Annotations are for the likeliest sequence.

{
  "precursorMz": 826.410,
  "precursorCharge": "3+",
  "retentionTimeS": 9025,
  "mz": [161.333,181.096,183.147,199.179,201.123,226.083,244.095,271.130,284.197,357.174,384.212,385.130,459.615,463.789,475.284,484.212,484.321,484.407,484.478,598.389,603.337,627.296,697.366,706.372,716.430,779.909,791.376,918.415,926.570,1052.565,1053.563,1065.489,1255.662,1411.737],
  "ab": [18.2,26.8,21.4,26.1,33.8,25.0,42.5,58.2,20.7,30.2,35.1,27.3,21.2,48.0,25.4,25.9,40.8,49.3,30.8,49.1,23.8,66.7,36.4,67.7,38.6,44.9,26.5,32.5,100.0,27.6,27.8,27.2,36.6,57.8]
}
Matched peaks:
475.284  y5
603.337  y6 +Q
716.430  y7 +I
926.570  y9 +PI
463.789  y9²⁺
1411.737  y14
706.372  y14²⁺
779.909  y15²⁺ +F
271.130  b2 +(fo)-EL
384.212  b3 +L
627.296  b5 +NE
201.123  y4-NH3²⁺
697.366  y14-H2O²⁺
357.174  LNE internal
Shortlist:
* (fo)-ELLNEYEFPGDDTPIIQGSALK 40%
* anything else 60%
Observed mass: 2476.208 Da

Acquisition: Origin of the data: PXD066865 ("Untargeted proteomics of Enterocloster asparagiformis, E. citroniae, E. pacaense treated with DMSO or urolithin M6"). The sample: material: cell lysate; treatment: vehicle (DMSO); time: 4 h. Protease for the digest: trypsin. Instrument = Orbitrap Fusion.